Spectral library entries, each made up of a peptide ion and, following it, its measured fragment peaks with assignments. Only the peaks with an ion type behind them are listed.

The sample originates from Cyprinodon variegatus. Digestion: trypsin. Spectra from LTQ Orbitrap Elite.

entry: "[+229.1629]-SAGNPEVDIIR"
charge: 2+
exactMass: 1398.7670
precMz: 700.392
mz: [112.087, 158.093, 175.119, 230.170, 271.176, 288.203, 317.203, 326.171, 341.146, 360.245, 401.288, 441.199, 499.286, 516.312, 531.310, 559.303, 615.380, 785.398, 841.477, 999.495, 1083.579, 1399.771]
h: [80, 74, 562, 999, 55, 70, 124, 63, 46, 53, 337, 153, 48, 41, 61, 416, 78, 96, 65, 187, 95, 429]
label: ["immonium R-NH3", "y1-NH3", "y1", "intact tag", "y2-NH3", "y2", "b1", "int. PEV", "int. NPE", "a2", "y3", "int. PEVD", "y4-NH3", "y4", "a4", "b4", "y5", "b6", "y7", "b8", "y10", "precursor"]
Assignment confidence: 0.99